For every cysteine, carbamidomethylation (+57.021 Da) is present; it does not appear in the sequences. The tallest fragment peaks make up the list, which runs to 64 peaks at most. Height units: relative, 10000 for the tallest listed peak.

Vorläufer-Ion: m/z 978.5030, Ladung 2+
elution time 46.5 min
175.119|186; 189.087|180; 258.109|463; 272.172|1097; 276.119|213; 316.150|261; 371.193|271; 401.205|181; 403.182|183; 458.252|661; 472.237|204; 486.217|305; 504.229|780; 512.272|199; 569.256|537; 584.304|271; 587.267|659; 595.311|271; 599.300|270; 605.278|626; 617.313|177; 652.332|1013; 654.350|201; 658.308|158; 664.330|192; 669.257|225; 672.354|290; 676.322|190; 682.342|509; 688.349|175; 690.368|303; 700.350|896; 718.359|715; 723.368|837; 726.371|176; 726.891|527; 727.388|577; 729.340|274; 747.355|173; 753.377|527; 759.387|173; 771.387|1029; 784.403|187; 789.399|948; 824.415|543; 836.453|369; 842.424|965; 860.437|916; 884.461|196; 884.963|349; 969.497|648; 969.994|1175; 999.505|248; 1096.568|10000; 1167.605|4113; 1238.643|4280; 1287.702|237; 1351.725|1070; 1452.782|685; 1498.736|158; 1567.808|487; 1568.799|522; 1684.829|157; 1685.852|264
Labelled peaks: y1 = 175.119; y2 = 272.172; y3 = 458.252; y4 = 595.311; y5 = 652.332; y6 = 723.368; y7 = 836.453; y9 = 1096.568; y10 = 1167.605; y10++ = 584.304; y11 = 1238.643; y12 = 1351.725; y13 = 1452.782; y13++ = 726.891; y14 = 1567.808; y14++ = 784.403; y16++ = 884.461; b2 = 189.087; b3 = 276.119; b5 = 504.229; b6 = 605.278; b7 = 718.359; b8 = 789.399; b9 = 860.437; b16 = 1684.829; b3-H2O = 258.109; b4-H2O = 371.193; b5-H2O = 486.217; b6-H2O = 587.267; b7-H2O = 700.350; b8-H2O = 771.387; b9-H2O = 842.424; a7 = 690.368; precursor-H2O++ = 969.497; precursor-NH3++ = 969.994; SLD internal = 316.150; DTLA internal = 401.205; SSLD internal = 403.182; y13++ iso1 = 727.388; y16++ iso1 = 884.963; y14 iso1 = 1568.799
Candidate peptides:
#1 TSSLDTLAAPYLAGHWPR (99%)
PTMs: none; Elemental formula: C89H134N24O26; Error: +0.7 ppm; Share of listed intensity explained: 87%; Stretches of unproven order: T1-S2, P10-Y11

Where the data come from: Sample conditions: run type: standard. Method used for fragmentation: HCD. These are synthetic peptides, not a digest.